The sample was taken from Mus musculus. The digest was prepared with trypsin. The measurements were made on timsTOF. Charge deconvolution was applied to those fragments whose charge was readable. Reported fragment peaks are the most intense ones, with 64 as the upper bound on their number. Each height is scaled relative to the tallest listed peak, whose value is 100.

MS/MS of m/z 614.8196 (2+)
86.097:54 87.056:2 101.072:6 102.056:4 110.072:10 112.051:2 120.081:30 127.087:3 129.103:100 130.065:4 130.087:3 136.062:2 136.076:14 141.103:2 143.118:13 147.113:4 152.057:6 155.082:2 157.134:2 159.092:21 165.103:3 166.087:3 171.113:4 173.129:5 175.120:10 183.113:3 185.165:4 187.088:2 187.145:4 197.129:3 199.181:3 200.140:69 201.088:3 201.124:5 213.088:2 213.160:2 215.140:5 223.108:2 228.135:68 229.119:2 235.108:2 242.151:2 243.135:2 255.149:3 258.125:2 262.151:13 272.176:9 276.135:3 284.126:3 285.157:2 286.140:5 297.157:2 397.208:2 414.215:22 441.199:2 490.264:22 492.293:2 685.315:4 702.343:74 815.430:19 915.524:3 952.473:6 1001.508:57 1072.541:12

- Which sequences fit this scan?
  [Carbamidomethyl]-VAWIPDVESR
Assignment confidence: 0.85

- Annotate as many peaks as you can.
  86.097 [immonium L/I] | 102.056 [immonium E] | 129.103 [a1] | 159.092 [immonium W] | 175.120 [y1] | 200.140 [a2] | 201.124 [int VE-CO] | 213.088 [int PD] | 228.135 [b2] | 229.119 [int VE] | 258.125 [int AW] | 262.151 [y2] | 414.215 [b3] | 441.199 [int PDVE] | 490.264 [y4] | 685.315 [y6-NH3] | 702.343 [y6] | 815.430 [y7] | 1001.508 [y8] | 1072.541 [y9]

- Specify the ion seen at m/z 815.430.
  Identity of m/z 815.430: y7 - the last 7 residues (IPDVESR), charge 1+.

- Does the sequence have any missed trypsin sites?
  None were missed.